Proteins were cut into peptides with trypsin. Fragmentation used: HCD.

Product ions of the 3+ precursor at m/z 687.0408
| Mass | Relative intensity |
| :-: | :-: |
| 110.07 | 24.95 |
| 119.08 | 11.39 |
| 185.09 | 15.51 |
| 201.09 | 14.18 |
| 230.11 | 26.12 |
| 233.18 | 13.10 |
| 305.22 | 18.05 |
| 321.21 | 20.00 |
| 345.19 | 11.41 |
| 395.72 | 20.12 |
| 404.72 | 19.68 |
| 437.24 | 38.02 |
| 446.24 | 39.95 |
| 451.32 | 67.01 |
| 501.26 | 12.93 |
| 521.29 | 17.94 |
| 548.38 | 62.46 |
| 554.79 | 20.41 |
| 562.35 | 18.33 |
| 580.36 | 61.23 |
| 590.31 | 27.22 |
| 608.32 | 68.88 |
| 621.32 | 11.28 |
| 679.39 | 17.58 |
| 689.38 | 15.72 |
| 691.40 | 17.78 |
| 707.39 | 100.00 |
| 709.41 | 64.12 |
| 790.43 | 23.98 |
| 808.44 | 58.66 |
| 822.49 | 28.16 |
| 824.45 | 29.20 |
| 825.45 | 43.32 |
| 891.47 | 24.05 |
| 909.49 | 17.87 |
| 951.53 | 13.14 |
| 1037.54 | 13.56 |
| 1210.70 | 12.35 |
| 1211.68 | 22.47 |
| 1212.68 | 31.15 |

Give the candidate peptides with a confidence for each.
[TMTpro]-SESVTTQAELEEK[TMTpro]
Estimated probability: 99%

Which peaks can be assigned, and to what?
[(451.32, "y1 +K[TMTpro]"), (580.36, "y2 +E"), (709.41, "y3 +E"), (822.49, "y4 +L"), (951.53, "y5 +E"), (521.29, "b2 +[TMTpro]-SE"), (608.32, "b3 +S"), (707.39, "b4 +V"), (808.44, "b5 +T"), (909.49, "b6 +T"), (1037.54, "b7 +Q"), (562.35, "y2-H2O"), (691.40, "y3-H2O"), (590.31, "b3-H2O"), (689.38, "b4-H2O"), (790.43, "b5-H2O"), (891.47, "b6-H2O"), (679.39, "a4"), (201.09, "internal AE"), (230.11, "internal TQ"), (305.22, "intact tag")]

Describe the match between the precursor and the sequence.
m/z calculated: 687.0399. Resulting error: +1.4 ppm.

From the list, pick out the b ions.
b2, b3, b4, b5, b6 and b7.

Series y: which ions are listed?
y1, y2, y3, y4 and y5.